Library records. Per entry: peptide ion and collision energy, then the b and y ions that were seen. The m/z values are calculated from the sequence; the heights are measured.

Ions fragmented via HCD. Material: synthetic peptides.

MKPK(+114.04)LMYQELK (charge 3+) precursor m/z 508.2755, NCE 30
147.113	15	y1
260.143	14	b2
260.197	17	y2
300.170	3	b4^2
340.684	5	y5^2
356.712	3	b5^2
389.239	11	y3
406.205	2	y6^2
517.298	16	y4
599.333	5	b4
632.342	100	y9^2
680.361	50	y5
696.389	35	y10^2
712.417	10	b5
811.402	30	y6
843.458	3	b6
924.486	15	y7

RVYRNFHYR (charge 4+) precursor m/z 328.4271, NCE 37
175.119	65	y1
238.124	11	y3^2
256.177	20	b2
288.174	63	b4^2
338.182	100	y2
345.196	39	b5^2
418.730	2	b6^2
419.240	25	b3
475.241	18	y3
528.262	3	y7^2
575.341	2	b4
622.310	5	y4
689.384	3	b5
736.353	3	y5

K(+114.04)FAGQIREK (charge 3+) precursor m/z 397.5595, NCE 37
147.113	13	y1
337.203	5	y5^2
365.714	32	y6^2
390.214	5	b2
401.233	41	y7^2
432.257	30	y3
461.251	6	b3
474.767	24	y8^2
518.272	2	b4
545.341	50	y4
730.421	100	y6
801.458	81	y7
948.526	29	y8

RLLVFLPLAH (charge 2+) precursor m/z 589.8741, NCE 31
156.077	100	y1
227.114	39	y2
340.198	2	y3
371.752	7	b6^2
420.279	12	b7^2
437.251	24	y4
476.821	2	b8^2
482.345	3	b4
512.339	1	b9^2
550.335	2	y5
629.413	11	b5
697.403	1	y6
742.497	43	b6
839.550	1	b7
952.634	26	b8
1023.671	71	b9

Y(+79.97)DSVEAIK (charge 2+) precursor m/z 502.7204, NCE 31
147.113	72	y1
260.197	36	y2
331.234	41	y3
359.064	23	b2
446.096	16	b3
460.277	58	y4
559.345	27	y5
646.377	100	y6
674.207	1	b5
745.244	1	b6
761.404	34	y7

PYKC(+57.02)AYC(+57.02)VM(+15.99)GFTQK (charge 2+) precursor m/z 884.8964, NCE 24
261.123	25	b2
275.171	6	y2
376.219	23	y3
389.218	46	b3
549.249	21	b4
580.309	21	y5
620.286	21	b5
727.344	23	y6
754.838	100	y12^2
783.349	25	b6
811.844	6	b13^2
826.413	8	y7
836.370	27	y13^2
943.380	15	b7
986.443	23	y8
1042.448	15	b8
1149.507	29	y9
1189.484	8	b9
1220.544	29	y10
1380.574	50	y11
1393.574	6	b11
1508.669	6	y12

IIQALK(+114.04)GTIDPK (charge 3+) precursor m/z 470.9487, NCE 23
147.113	2	y1
227.175	29	b2
244.166	100	y2
315.676	1	y6^2
355.234	13	b3
359.193	3	y3
391.250	3	b6^2
426.271	14	b4
436.745	10	y7^2
472.277	3	y4
493.287	5	y8^2
528.806	9	y9^2
539.355	8	b5
573.324	5	y5
592.835	43	y10^2
630.346	33	y6
649.377	19	y11^2
781.493	4	b6
872.484	3	y7
939.562	1	b8
985.568	1	y8
1056.605	2	y9

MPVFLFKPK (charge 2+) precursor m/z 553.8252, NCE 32
147.113	4	y1
229.101	18	b2
244.166	43	y2
328.169	49	b3
372.261	14	y3
390.244	3	y6^2
439.779	4	y7^2
475.237	9	b4
488.305	100	y8^2
519.329	25	y4
588.321	6	b5
632.413	36	y5
735.390	3	b6
779.481	98	y6
863.485	3	b7
878.550	43	y7
975.603	43	y8

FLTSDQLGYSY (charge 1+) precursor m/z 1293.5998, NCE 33
182.081	7	y1
261.160	100	b2
269.113	31	y2
362.207	60	b3
432.177	92	y3
489.198	4	y4
564.266	47	b5
602.282	23	y5
692.325	50	b6
805.409	19	b7
862.430	12	b8
1025.494	3	b9

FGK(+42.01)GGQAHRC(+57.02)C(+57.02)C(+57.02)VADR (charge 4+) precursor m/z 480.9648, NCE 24
175.119	5	y1
205.097	10	b2
361.183	7	y3
375.203	11	b3
411.839	4	y9^3
435.518	2	y10^3
460.251	3	y4
487.869	4	b12^3
497.212	4	y12^3
516.219	58	y13^3
520.892	2	b13^3
548.726	7	y8^2
572.921	49	y14^3
582.913	3	b15^3
591.928	100	y15^3
617.255	9	y9^2
620.282	1	y5
652.774	6	y10^2
745.314	2	y12^2
773.825	16	y13^2

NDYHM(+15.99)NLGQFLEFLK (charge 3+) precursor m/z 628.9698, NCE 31
147.113	27	y1
230.077	20	b2
260.197	25	y2
325.200	2	y5^2
393.140	3	b3
396.142	17	b6^2
398.734	5	y6^2
407.265	45	y3
452.685	12	b7^2
481.195	7	b8^2
530.199	12	b4
536.308	51	y4
545.225	5	b9^2
618.759	5	b10^2
649.392	64	y5
675.301	6	b11^2
677.235	18	b5
746.884	5	y12^2
791.278	70	b6
796.460	100	y6
828.416	6	y13^2
885.930	2	y14^2
904.362	14	b7
924.519	23	y7
961.383	20	b8
981.540	68	y8
1089.442	10	b9
1094.625	3	y9
1208.667	2	y10
1236.510	3	b10
1355.703	3	y11

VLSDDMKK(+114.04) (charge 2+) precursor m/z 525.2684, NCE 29
213.160	25	b2
261.156	4	y1
300.192	2	b3
389.251	10	y2
475.734	4	y7^2
520.291	10	y3
635.318	9	y4
750.345	11	y5
837.377	100	y6
950.461	13	y7